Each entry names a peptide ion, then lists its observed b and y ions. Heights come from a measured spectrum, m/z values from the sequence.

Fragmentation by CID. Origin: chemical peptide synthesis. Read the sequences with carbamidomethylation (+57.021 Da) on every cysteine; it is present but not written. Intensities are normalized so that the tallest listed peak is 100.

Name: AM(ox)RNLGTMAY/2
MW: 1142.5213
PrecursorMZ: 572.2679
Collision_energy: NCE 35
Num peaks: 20
182.081 19 y1
219.080 1 b2
253.118 20 y2
330.168 1 b6^2
375.181 2 b3
380.692 2 b7^2
384.159 12 y3
446.212 19 b8^2
481.731 100 b9^2
485.206 5 y4
489.224 6 b4
542.228 9 y5
602.308 17 b5
655.312 4 y6
659.329 7 b6
760.377 22 b7
769.355 2 y7
891.418 38 b8
925.456 5 y8
962.455 38 b9

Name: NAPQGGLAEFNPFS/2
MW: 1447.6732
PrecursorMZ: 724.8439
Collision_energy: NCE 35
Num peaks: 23
253.118 4 y2
283.140 2 b3
350.171 55 y3
411.199 14 b4
464.214 59 y4
468.220 6 b5
525.242 9 b6
611.282 63 y5
638.326 80 b7
709.363 63 b8
740.325 46 y6
811.362 93 y7
838.405 56 b9
924.446 10 y8
981.468 10 y9
985.474 93 b10
1038.489 33 y10
1099.517 100 b11
1166.548 1 y11
1196.569 1 b12
1263.600 4 y12
1334.638 1 y13
1343.638 1 b13

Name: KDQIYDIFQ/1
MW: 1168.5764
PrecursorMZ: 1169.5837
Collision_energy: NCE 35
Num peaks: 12
372.188 1 b3
407.229 2 y3
485.272 6 b4
522.256 1 y4
648.335 18 b5
685.319 2 y5
763.362 43 b6
798.403 1 y6
876.446 90 b7
926.462 5 y7
1023.515 100 b8
1041.489 3 y8

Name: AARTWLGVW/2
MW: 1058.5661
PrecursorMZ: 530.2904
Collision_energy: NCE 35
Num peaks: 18
205.097 41 y1
293.658 1 b5^2
299.183 3 b3
304.166 5 y2
361.187 6 y3
378.711 1 b7^2
400.230 1 b4
428.245 22 b8^2
459.253 1 y7^2
474.271 5 y4
586.310 6 b5
660.350 1 y5
699.394 19 b6
756.415 7 b7
761.398 2 y6
855.484 100 b8
917.499 1 y7
988.536 1 y8

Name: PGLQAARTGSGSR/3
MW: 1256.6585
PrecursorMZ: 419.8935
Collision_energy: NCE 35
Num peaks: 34
131.579 1 y2^2
155.081 9 b2
160.090 1 y3^2
175.119 1 y1
232.117 1 y5^2
262.151 1 y2
268.166 5 b3
319.172 1 y3
347.703 3 b7^2
360.691 3 y7^2
396.210 15 y8^2
396.224 15 b4
398.227 4 b8^2
406.204 2 y4
426.738 1 b9^2
431.728 21 y9^2
463.226 3 y5
467.261 2 b5
470.254 1 b10^2
495.757 29 y10^2
498.765 1 b11^2
538.298 1 b6
542.281 1 b12^2
552.299 27 y11^2
564.274 4 y6
580.810 100 y12^2
694.399 1 b7
720.375 1 y7
791.412 1 y8
795.447 1 b8
852.469 1 b9
862.449 1 y9
939.501 1 b10
996.522 1 b11

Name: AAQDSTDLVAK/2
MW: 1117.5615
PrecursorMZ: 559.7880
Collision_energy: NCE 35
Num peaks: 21
218.150 12 y2
271.140 7 b3
317.218 6 y3
323.692 1 y6^2
367.208 1 y7^2
386.167 11 b4
430.302 6 y4
473.199 7 b5
488.751 100 y9^2
524.269 10 y10^2
545.329 8 y5
574.247 1 b6
646.377 14 y6
689.274 3 b7
733.409 17 y7
802.358 4 b8
848.436 46 y8
901.426 14 b9
972.463 5 b10
976.495 8 y9
1047.532 1 y10

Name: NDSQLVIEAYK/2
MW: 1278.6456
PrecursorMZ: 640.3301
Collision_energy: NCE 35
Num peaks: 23
230.077 17 b2
310.176 10 y2
312.174 1 y5^2
317.109 5 b3
381.213 15 y3
418.250 1 y7^2
445.168 10 b4
482.279 2 y8^2
510.256 48 y4
525.795 7 y9^2
558.252 31 b5
583.309 5 y10^2
623.340 100 y5
657.320 20 b6
722.408 61 y6
770.404 22 b7
835.492 53 y7
899.447 8 b8
963.551 27 y8
970.484 8 b9
1050.583 44 y9
1133.547 12 b10
1165.610 3 y10

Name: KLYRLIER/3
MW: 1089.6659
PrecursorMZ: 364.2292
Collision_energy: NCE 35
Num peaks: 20
152.584 1 y2^2
175.119 6 y1
203.128 1 b3^2
209.126 1 y3^2
242.186 1 b2
265.668 1 y4^2
281.179 1 b4^2
304.162 3 y2
343.719 2 y5^2
394.263 1 b6^2
405.250 1 b3
425.251 100 y6^2
458.784 2 b7^2
481.793 75 y7^2
530.330 2 y4
561.351 1 b4
674.435 1 b5
686.431 1 y5
787.519 1 b6
916.561 1 b7